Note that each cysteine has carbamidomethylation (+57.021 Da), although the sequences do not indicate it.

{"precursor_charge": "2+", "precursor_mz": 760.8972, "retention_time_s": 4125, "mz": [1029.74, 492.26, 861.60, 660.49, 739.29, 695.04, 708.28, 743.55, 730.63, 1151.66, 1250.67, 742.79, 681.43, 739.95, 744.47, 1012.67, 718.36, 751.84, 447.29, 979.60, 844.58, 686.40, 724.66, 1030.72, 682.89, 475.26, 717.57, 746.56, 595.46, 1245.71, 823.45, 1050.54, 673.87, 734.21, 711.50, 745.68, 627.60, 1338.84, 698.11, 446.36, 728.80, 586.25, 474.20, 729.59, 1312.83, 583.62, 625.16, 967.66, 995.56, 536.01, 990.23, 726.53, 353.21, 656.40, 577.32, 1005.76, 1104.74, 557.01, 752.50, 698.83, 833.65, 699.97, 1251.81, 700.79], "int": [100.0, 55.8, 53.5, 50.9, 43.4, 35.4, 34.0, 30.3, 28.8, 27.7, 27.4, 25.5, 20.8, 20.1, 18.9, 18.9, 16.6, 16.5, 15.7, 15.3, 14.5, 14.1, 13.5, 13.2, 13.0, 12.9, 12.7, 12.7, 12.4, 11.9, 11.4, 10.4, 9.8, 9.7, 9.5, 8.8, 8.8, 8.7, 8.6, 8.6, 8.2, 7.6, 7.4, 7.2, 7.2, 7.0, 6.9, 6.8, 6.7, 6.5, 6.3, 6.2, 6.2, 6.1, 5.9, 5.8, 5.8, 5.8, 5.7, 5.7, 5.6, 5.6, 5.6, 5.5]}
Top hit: [+43.0058]-KVVTARYPAPDFN (55%); K[+43.0058]VVTARYPAPDFN (30%)
Identified fragments, taking the likeliest candidate:
353.21 → b3-NH3
474.20 → y4-H2O
475.26 → y4-NH3
492.26 → y4
660.49 → y6
681.43 → b6-NH3
695.04 → b12²⁺
751.84 → prec-H2O²⁺
823.45 → y7
833.65 → a7
844.58 → b7-NH3
861.60 → b7
979.60 → y8
1012.67 → b9-NH3
1029.74 → b9
1030.72 → b9 M+1
1050.54 → y9
1151.66 → y10
1250.67 → y11
1251.81 → y11 M+1

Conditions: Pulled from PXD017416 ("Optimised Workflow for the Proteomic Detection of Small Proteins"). The biological material was derived from Bacillus subtilis subsp. subtilis str. 168. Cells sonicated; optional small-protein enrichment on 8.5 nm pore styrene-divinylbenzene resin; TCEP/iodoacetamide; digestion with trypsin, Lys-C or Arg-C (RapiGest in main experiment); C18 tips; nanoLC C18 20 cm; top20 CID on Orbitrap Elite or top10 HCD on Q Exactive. The sample: strain: 168 trp+; material: cells; extract: Lys-C digest; method: LTQ Orbitrap Elite, CID. The digest was prepared with trypsin. The fragmentation method was CID. Fragment m/z values are accurate only to about 0.5.